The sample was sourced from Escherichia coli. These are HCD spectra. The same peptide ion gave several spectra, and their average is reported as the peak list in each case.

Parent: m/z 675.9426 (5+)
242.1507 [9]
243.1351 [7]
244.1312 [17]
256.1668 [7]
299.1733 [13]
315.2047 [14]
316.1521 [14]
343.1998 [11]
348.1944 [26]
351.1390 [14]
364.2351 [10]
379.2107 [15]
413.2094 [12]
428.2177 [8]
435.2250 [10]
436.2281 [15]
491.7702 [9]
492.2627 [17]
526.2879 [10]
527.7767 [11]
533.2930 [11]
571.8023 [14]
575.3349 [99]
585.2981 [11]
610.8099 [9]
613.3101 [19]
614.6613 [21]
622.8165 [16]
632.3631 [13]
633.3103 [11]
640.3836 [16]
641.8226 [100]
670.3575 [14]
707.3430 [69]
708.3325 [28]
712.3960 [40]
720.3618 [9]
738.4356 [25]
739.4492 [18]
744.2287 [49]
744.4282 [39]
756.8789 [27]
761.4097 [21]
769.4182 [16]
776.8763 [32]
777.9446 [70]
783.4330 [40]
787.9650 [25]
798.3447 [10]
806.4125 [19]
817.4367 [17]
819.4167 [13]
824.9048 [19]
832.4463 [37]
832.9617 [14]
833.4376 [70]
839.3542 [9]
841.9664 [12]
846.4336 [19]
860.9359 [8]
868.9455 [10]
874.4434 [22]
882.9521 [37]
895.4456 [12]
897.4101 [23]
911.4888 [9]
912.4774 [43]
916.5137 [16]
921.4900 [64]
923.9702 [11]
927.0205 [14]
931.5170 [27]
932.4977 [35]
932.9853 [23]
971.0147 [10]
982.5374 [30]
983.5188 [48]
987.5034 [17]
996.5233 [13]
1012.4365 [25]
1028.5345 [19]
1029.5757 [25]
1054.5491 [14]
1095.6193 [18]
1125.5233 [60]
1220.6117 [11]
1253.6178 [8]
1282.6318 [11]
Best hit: GAMTNHWVDIKNANLVVVMGGNAAEAHPVGFR
Confidence: very strong, 99%
Alternatives: none
Calculated mass: 3374.6765 Da
Intensity explained: 47%
Bonds covered: 19 of 31
From protein: Formate dehydrogenase-O major subunit (fdoG, P32176)
Residues: 211-242
Marked peaks: 299.1733 -> int(ANL), 379.2107 -> y3, 428.2177 -> y13 3+, 492.2627 -> y9 2+, 527.7767 -> y10 2+, 575.3349 -> y5, 613.3101 -> y12 2+, 633.3103 -> y13-NH3 2+, 641.8226 -> y13 2+, 670.3575 -> y20 3+, 707.3430 -> y14 2+, 712.3960 -> y6, 756.8789 -> y15 2+, 776.8763 -> b14 2+, 783.4330 -> y7, 798.3447 -> b7, 806.4125 -> y16 2+, 824.9048 -> b15-NH3 2+, 874.4434 -> b16-NH3 2+, 882.9521 -> b16 2+, 895.4456 -> y8-NH3, 897.4101 -> b8, 912.4774 -> y8, 923.9702 -> b17-NH3 2+, 932.4977 -> b17 2+, 932.9853 -> b17 2+ iso1, 983.5188 -> y9, 996.5233 -> y20-NH3 2+, 1012.4365 -> b9, 1054.5491 -> y10, 1125.5233 -> b10, 1253.6178 -> b11, 1282.6318 -> y13